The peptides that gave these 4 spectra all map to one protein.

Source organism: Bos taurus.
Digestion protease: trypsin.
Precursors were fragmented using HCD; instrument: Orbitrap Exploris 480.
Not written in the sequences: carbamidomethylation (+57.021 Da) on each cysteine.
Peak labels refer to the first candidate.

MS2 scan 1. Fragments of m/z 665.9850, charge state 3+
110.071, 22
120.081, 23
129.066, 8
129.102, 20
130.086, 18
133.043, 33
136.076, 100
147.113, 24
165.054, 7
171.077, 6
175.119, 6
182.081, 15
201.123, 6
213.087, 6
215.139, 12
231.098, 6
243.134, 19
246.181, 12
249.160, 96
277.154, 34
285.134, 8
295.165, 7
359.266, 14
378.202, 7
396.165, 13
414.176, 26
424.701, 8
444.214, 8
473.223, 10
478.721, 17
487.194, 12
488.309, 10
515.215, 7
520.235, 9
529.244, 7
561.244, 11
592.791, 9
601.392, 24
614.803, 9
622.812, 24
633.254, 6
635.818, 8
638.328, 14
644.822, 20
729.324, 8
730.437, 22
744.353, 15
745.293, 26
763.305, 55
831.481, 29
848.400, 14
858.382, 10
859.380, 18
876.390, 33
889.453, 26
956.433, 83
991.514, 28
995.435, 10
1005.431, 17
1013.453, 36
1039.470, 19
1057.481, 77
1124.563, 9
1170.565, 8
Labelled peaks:
| m/z | ion |
|---|---|
| 147.113 | y1 |
| 246.181 | y2 |
| 359.266 | y3 |
| 488.309 | y4 |
| 601.392 | y5 |
| 730.437 | y6 |
| 831.481 | y7 |
| 991.514 | y8 |
| 414.176 | b3 |
| 561.244 | b4 |
| 763.305 | b6 |
| 876.390 | b7 |
| 1005.431 | b8 |
| 129.102 | y1-H2O |
| 130.086 | y1-NH3 |
| 396.165 | b3-H2O |
| 745.293 | b6-H2O |
| 858.382 | b7-H2O |
| 473.223 | internal TELE |
| 487.194 | internal HFSD |
| 110.071 | imm H |
| 120.081 | imm F |
| 133.043 | imm C(cam) |
Sequence: EFHFSDLECTELELVK
Probability: 0.99

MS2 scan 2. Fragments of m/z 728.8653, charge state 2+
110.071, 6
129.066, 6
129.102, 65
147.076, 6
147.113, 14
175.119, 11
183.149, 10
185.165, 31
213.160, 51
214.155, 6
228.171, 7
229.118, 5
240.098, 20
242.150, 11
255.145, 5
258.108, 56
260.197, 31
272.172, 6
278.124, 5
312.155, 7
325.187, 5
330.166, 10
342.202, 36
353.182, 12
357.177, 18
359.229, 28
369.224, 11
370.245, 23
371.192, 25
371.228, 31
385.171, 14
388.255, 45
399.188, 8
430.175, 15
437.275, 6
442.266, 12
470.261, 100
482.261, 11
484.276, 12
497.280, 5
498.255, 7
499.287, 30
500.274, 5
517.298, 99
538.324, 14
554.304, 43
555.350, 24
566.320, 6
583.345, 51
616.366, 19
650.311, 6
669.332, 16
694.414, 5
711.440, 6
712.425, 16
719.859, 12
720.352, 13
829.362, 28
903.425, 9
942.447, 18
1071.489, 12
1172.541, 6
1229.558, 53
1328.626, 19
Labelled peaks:
| m/z | ion |
|---|---|
| 175.119 | y1 |
| 272.172 | y2 |
| 497.280 | y5 |
| 554.304 | y6 |
| 669.332 | y7 |
| 829.362 | y8 |
| 942.447 | y9 |
| 1071.489 | y10 |
| 1172.541 | y11 |
| 1229.558 | y12 |
| 1328.626 | y13 |
| 228.171 | b2 |
| 903.425 | b8 |
| 255.145 | y2-NH3 |
| 498.255 | b5-NH3 |
| 719.859 | prec-H2O++ |
| 720.352 | prec-NH3++ |
Sequence: KVGTEICN(deam)GGPAPR
Probability: 0.99

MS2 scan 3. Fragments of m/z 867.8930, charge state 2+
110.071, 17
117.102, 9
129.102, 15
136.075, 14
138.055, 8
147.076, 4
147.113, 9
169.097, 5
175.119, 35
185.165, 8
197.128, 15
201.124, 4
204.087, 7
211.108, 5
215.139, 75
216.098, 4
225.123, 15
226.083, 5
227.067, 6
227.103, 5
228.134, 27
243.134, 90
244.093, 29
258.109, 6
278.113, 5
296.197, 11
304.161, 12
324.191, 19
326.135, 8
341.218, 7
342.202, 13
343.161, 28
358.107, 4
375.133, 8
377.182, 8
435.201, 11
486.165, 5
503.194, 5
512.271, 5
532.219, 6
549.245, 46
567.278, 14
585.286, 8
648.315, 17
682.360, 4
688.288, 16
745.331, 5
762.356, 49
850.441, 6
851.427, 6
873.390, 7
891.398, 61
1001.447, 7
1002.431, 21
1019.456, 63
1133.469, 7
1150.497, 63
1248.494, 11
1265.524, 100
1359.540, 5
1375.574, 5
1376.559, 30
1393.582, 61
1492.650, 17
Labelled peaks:
| m/z | ion |
|---|---|
| 175.119 | y1 |
| 304.161 | y2 |
| 435.201 | y3 |
| 549.245 | y4 |
| 648.315 | y5 |
| 762.356 | y6 |
| 891.398 | y7 |
| 1019.456 | y8 |
| 1150.497 | y9 |
| 1265.524 | y10 |
| 1393.582 | y11 |
| 1492.650 | y12 |
| 243.134 | b2 |
| 342.202 | b3 |
| 585.286 | b5 |
| 532.219 | y4-NH3 |
| 745.331 | y6-NH3 |
| 873.390 | y7-H2O |
| 1001.447 | y8-H2O |
| 1002.431 | y8-NH3 |
| 1133.469 | y9-NH3 |
| 1248.494 | y10-NH3 |
| 1375.574 | y11-H2O |
| 1376.559 | y11-NH3 |
| 688.288 | y11-H2O++ |
| 225.123 | b2-H2O |
| 324.191 | b3-H2O |
| 567.278 | b5-H2O |
| 215.139 | a2 |
| 216.098 | internal QD-CO |
| 228.134 | internal VQ |
| 244.093 | internal QD |
| 258.109 | internal QE |
| 341.218 | internal LVQ |
| 343.161 | internal VQD |
| 375.133 | internal QDM |
| 503.194 | internal QDMQ |
Sequence: ELVQDMQENVNMER
Probability: 0.99

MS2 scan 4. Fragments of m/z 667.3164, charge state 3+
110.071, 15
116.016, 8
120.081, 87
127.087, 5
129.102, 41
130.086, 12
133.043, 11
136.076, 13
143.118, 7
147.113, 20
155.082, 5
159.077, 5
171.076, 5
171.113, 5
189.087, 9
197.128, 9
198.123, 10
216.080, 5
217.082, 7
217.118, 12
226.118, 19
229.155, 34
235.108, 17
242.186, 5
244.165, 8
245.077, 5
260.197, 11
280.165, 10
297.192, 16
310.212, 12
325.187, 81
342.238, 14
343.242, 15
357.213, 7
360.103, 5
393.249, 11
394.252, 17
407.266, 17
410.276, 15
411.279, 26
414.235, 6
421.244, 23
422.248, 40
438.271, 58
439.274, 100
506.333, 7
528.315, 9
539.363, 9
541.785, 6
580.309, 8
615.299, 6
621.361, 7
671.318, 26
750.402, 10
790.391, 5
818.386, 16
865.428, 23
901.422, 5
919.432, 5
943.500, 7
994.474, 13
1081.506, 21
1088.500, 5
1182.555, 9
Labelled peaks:
| m/z | ion |
|---|---|
| 147.113 | y1 |
| 260.197 | y2 |
| 407.266 | y3 |
| 506.333 | y4 |
| 621.361 | y5 |
| 750.402 | y6 |
| 865.428 | y7 |
| 994.474 | y8 |
| 1081.506 | y9 |
| 1182.555 | y10 |
| 242.186 | b2 |
| 357.213 | b3 |
| 414.235 | b4 |
| 671.318 | b6 |
| 818.386 | b7 |
| 919.432 | b8 |
| 129.102 | y1-H2O |
| 130.086 | y1-NH3 |
| 901.422 | b8-H2O |
| 790.391 | a7 |
| 360.103 | internal DED |
| 120.081 | imm F |
| 133.043 | imm C(cam) |
Sequence: KLDGPCFTSEDEDVFLK
Probability: 0.99

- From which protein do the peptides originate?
  Rod cGMP-specific 3',5'-cyclic phosphodiesterase subunit beta (PDE6B, P23439).

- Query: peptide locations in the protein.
  ELVQDMQENVNMER (61-74), KLDGPCFTSEDEDVFLK (195-211), EFHFSDLECTELELVK (503-518), KVGTEICNGGPAPR (833-846).

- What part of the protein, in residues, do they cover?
  That is 61 of 853 residues, so 7%.